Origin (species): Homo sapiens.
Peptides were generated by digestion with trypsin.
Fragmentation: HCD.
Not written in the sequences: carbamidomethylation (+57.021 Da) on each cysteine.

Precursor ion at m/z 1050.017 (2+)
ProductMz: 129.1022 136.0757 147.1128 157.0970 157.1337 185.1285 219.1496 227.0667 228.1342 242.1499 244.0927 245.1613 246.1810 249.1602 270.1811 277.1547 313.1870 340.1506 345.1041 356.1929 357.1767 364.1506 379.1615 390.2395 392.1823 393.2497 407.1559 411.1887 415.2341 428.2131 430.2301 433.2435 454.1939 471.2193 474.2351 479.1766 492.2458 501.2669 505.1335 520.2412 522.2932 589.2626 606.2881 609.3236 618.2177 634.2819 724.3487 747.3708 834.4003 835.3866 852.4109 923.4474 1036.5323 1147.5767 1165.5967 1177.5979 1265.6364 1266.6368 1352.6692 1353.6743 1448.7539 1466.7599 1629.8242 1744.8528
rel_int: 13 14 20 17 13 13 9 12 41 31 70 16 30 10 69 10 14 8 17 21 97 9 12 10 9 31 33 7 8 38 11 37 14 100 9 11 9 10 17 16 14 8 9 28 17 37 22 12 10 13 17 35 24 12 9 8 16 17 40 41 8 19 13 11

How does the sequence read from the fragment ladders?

Neutral mass 2098.019 Da (precursor m/z 1050.017, 2+).

y ladder, read from the C-terminal end, beginning with water plus a proton (19.018):
y1 147.1128: +128.0950 = K
y2 246.1810: +99.0682 = V
y3 393.2497: +147.0687 = F
y4 522.2932: +129.0435 = E
y5 609.3236: +87.0304 = S
y6 724.3487: +115.0251 = D
y7 852.4109: +128.0622 = Q
y8 923.4474: +71.0365 = A
y9 1036.5323: +113.0849 = L/I
y11 1265.6364: +229.1041 = tentatively Q + T, order unknown
y12 1352.6692: +87.0328 = S
MH+ minus the last y ion: 746.36 = an unresolved gap

b ladder as read from the N-terminus, with a proton (1.007) as the base:
b2 228.1342: +227.1269 = tentatively A + R, or L/I + N, or Q + V, order unknown
b3 356.1929: +128.0587 = Q
b4 471.2193: +115.0264 = D
b5 634.2819: +163.0626 = Y
b6 747.3708: +113.0889 = L/I
b7 834.4003: +87.0295 = S

Combined: [gap 227.1269]QDYLS[gap 229.1041]LAQDSEFVK. These steps give only the mass of each gap. Any L could be I.

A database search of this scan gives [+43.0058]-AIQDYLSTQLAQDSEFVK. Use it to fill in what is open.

227.1269: [+43.0058]-AI, 227.127 by calculation
229.1041: TQ, 229.106 by calculation
Calculated mass 2098.022 Da; observed 2098.019 Da.

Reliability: 99%
Identified fragments:
y1-H2O: 129.10
imm Y: 136.08
y1: 147.11
internal LA-CO: 157.13
internal LA: 185.13
b2: 228.13
internal IQ: 242.15
internal QD: 244.09
y2: 246.18
internal YL-CO: 249.16
internal YL: 277.15
internal QLA: 313.19
b3: 356.19
internal IQD: 357.18
internal SEF: 364.15
internal DYL: 392.18
y3: 393.25
internal QDY: 407.16
internal LAQD: 428.21
internal LSTQ: 430.23
b4-NH3: 454.19
b4: 471.22
internal DSEF: 479.18
internal IQDY: 520.24
y4: 522.29
a5: 606.29
y5: 609.32
b5: 634.28
y6: 724.35
b6: 747.37
b7: 834.40
y7-NH3: 835.39
y7: 852.41
y8: 923.45
y9: 1036.53
y11: 1265.64
y11 iso1: 1266.64
y12: 1352.67
y12 iso1: 1353.67